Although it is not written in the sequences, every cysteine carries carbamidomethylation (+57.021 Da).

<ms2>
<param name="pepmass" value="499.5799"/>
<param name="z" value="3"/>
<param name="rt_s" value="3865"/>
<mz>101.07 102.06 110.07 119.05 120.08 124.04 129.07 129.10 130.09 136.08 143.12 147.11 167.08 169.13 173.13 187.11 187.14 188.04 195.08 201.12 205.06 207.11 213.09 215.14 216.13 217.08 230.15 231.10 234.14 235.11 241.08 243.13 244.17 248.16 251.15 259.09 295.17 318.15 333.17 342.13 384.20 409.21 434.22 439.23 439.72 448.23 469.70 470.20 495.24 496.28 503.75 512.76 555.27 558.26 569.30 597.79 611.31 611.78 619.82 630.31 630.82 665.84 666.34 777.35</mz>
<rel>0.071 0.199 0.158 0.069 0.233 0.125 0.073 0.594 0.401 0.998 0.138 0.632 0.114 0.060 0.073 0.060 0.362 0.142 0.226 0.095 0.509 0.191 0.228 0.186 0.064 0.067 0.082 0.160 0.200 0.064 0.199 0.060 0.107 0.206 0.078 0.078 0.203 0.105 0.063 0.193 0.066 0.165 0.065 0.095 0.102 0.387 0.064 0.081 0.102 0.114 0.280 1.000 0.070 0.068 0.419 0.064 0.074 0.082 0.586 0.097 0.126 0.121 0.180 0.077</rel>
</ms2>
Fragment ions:
147.11	y1
248.16	y2
496.28	y4
384.20	y6^2
448.23	y7^2
512.76	y8^2
569.30	y9^2
619.82	y10^2
259.09	b2
129.10	y1-18
130.09	y1-17
230.15	y2-18
439.23	y7-18^2
439.72	y7-17^2
503.75	y8-18^2
241.08	b2-18
342.13	b3-18
102.06	a1
231.10	a2
187.14	internal TL-28
215.14	internal TL
243.13	internal LE
101.07	imm(Q)
120.08	imm(F)
Top candidate: EETLEQRDFTTK (confidence 0.99)
Modifications: none
Calculated monoisotopic mass: 1495.7155 Da
Mass error: +1.6 ppm
Bonds covered: 8 of 11
Protein: U6 snRNA (guanine-N(2))-methyltransferase THUMPD2 (THUMPD2, Q9BTF0)
Protein positions: 169-180
Taxon: Homo sapiens
Precursor neutral mass: 1495.718 Da

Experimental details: The sample material stems from Homo sapiens. The sample: material: colorectal tissue, microdissected cells (FFPE); clinical group: adenoma. Enzyme used for proteolysis: trypsin. These are HCD spectra.